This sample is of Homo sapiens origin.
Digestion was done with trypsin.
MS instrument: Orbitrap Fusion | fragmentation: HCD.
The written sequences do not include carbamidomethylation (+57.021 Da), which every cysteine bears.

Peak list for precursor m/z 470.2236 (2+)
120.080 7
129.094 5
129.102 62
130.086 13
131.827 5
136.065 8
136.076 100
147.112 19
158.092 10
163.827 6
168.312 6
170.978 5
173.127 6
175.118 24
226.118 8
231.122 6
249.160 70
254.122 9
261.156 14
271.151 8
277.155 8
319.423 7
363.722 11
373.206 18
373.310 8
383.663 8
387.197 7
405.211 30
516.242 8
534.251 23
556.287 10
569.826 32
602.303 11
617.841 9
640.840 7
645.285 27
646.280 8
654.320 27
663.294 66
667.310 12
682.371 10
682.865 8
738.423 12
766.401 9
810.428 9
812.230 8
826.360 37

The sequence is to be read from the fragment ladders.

The uncharged mass of the precursor at m/z 470.2236 (2+) is 938.433 Da.

y series, C-terminal residue first, counted from water plus a proton (19.018):
y1 147.112: +128.094 = K
y2 261.156: +114.044 = N
y4 405.211: +144.055 = a gap consistent with G + S
y5 534.251: +129.040 = E
y6 663.294: +129.043 = E
y7 826.360: +163.066 = Y
From: last y ion; to: whole peptide (MH+); difference: 113.08 = L/I

These singly charged ions give only part of the sequence: LYEE(144.055 Da)NK. Mass does not tell L from I, so L stands for either.

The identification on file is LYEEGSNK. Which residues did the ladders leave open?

GS accounts for the 144.055 gap (calc. 144.053).
The peptide's calculated mass is 938.435 Da.

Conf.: 0.99
Identified fragments:
y1-H2O 129.102
y1-NH3 130.086
immonium Y 136.076
y1 147.112
a2 249.160
y2 261.156
b2 277.155
y4-H2O 387.197
y4 405.211
y5-H2O 516.242
y5 534.251
y6-H2O 645.285
y6 663.294
y7 826.360